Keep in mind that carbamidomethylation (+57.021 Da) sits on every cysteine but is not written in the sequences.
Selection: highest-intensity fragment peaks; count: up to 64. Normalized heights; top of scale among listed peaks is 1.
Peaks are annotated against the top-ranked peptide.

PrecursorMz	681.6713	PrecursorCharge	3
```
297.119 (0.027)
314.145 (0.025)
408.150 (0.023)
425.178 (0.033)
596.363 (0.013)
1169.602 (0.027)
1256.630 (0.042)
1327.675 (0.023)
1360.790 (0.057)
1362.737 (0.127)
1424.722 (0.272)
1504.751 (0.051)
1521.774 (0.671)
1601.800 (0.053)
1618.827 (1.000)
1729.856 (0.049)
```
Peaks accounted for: 596.36: y5+, 1169.60: y12+, 1256.63: y13+ +S, 1327.68: y14+ +A, 1424.72: y15+ +P, 1521.77: y16+ +P, 1618.83: y17+ +P, 297.12: b3+ +[Gln->pyro-Glu]-QAN, 425.18: b4+ +Q, 1504.75: y16-NH3+, 1601.80: y17-NH3+, 1729.86: y18-NH3+, 408.15: b4-NH3+, 314.15: internal ANQ
Ranking: {"[Gln->pyro-Glu]-QANQPPPASGSGAATEARPPR": "probable, 90%"}
Calculated mass: 2041.9930 Da
Precursor mass error: -0.4 ppm
Matched intensity: 93%
Cleavages seen: 8 of 20
Protein: Uncharacterized protein (LOC112278411, A9S7P3)
Protein positions: 232-252
Order not fixed by the main ion series: Q1-N3, G10-E16, A17-R21

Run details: This sample is of Physcomitrium patens origin. Proteins were digested with trypsin. Measured on LTQ Orbitrap Velos.